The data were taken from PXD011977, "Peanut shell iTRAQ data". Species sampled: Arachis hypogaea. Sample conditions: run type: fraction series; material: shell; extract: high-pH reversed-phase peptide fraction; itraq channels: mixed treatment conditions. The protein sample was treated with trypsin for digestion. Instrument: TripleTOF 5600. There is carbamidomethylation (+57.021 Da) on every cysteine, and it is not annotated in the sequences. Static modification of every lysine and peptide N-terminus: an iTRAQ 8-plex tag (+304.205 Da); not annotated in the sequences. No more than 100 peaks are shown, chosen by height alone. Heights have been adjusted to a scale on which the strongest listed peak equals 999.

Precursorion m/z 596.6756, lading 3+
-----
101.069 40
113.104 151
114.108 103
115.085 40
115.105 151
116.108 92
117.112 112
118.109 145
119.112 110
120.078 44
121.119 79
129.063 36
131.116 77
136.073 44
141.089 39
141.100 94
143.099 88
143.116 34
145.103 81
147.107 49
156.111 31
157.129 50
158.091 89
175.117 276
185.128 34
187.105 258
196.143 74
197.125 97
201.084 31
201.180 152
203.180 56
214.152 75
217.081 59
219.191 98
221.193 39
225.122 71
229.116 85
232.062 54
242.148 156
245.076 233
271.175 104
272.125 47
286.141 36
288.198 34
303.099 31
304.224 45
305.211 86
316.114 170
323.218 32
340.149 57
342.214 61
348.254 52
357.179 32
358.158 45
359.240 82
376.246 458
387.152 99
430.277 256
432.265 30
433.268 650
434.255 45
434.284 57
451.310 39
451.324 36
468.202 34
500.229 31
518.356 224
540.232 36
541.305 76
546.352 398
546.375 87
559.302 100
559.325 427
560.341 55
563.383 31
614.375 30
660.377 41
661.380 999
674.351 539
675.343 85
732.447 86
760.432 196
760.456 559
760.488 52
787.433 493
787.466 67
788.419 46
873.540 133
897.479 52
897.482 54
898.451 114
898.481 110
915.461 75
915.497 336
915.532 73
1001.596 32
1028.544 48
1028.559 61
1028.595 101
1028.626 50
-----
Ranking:
#1 AGIN[Deamidated]VIQIDEAALR [99%]
Modifications: deamidation on N4
Formula: C71[13C]7H134N21[15N]O25
Monoisotopic mass: 1787.0096 Da
Share of listed intensity explained: 71%
Backbone bonds with an ion: 13 of 13
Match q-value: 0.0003
Neutral mass: 1787.005 Da
Order not fixed by the main ion series: none
Labelled peaks:
imm(Q)	101.069
reporter ion	113.104
reporter ion	114.108
reporter ion	115.105
reporter ion	116.108
reporter ion	117.112
reporter ion	118.109
reporter ion	119.112
reporter ion	121.119
y1-NH3	158.091
y1	175.117
int. AL	185.128
int. DE-CO	217.081
int. IN[Deamidated]	229.116
int. IQ	242.148
int. DE	245.076
y2-NH3	271.175
int. EAA	272.125
int. GIN[Deamidated]	286.141
y2	288.198
cleaved tag	305.211
int. DEA	316.114
int. IDE-H2O	340.149
y3-NH3	342.214
a1	348.254
int. QID	357.179
int. IDE	358.158
y3	359.240
b1	376.246
int. DEAA	387.152
y4	430.277
b2	433.268
a3	518.356
y5-H2O	541.305
b3	546.352
y5	559.325
b4	661.380
y6	674.351
b5	760.456
y7	787.433
b6	873.540
y8-H2O	897.479
y8-NH3	898.451
y8	915.497
b7	1001.596
y9	1028.559